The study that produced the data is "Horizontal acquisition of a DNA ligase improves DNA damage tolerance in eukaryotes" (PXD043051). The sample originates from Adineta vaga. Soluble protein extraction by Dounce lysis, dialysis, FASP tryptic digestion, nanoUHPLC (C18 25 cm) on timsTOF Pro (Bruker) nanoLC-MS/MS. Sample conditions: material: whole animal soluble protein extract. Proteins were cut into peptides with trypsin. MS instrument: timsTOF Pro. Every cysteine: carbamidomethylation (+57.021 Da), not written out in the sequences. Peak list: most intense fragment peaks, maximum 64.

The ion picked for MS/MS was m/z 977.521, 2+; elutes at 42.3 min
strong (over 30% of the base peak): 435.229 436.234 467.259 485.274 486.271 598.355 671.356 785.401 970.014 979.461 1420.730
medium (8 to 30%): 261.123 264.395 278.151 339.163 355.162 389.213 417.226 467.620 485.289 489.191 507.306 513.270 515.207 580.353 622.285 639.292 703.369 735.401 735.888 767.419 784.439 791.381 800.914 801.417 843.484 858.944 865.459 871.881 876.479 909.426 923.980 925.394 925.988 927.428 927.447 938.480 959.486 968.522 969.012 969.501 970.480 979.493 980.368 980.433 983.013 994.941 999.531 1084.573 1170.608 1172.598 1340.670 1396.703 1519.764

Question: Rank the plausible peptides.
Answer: LNKEIWSQGINHVPYR, 0.99

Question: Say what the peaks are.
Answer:
435.23: y3
671.36: y5
785.40: y6
1170.61: y10
485.27: b4
598.36: b5
784.44: b6
999.53: b8
1420.73: b12
417.23: y3-18
938.48: y8-17
791.38: y13-17^2
467.26: b4-18
580.35: b5-18
767.42: b6-17
968.52: parent-18^2
969.01: parent-17^2

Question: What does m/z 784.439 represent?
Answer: Identity of m/z 784.439: b6 - the first 6 residues (LNKEIW), charge 1+.